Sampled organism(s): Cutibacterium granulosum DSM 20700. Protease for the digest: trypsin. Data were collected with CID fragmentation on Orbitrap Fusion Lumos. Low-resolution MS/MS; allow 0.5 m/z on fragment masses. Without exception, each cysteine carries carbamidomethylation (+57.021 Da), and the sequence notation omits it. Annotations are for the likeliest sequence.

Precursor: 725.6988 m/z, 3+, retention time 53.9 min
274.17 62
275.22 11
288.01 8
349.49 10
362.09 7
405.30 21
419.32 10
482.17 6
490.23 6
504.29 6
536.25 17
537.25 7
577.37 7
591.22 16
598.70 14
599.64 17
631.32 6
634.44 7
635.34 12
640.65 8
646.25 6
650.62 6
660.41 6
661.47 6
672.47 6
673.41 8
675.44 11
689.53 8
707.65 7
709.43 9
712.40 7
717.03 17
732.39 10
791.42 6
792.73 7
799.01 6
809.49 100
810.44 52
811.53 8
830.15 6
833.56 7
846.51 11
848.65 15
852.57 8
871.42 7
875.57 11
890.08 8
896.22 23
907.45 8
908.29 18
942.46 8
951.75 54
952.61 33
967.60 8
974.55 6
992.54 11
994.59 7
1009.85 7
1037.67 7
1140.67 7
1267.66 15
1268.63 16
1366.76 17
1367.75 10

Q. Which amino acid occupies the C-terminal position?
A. R, that is, arginine.

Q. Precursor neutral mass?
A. Take the m/z, subtract 1.00728, multiply what remains by 3, and you get 2174.075 Da.

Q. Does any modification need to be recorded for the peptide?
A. Yes. Reportable: cyclisation to pyroglutamate on the N-terminus.

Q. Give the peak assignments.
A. y2 = 274.17; y6 = 712.40; y7 = 809.49; y7²⁺ = 405.30; y17²⁺ = 907.45; b4 = 419.32; b5 = 490.23; b6 = 591.22; b9 = 992.54; b11²⁺ = 598.70; b12 = 1267.66; b12²⁺ = 634.44; b13 = 1366.76; b14²⁺ = 732.39; b18²⁺ = 951.75; y7-H2O = 791.42; b7-H2O = 660.41; b8-H2O = 846.51; b9-H2O = 974.55; b18-H2O²⁺ = 942.46; y7 isotope = 810.44; b13 isotope = 1367.75

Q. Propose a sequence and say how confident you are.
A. (pyro)-QIHGATSWQFGAVPSHVDVR
Posterior probability: 99%
Lower-ranked matches: none found

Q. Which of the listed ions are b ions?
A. b4, b5, b6, b9, b11, b12, b13, b14 and b18.

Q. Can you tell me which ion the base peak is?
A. m/z 809.49 is identified as y7, representing the last 7 residues (PSHVDVR), charge 1+.

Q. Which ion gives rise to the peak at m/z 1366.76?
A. m/z 1366.76 is b13: the first 13 residues (QIHGATSWQFGAV), charge 1+.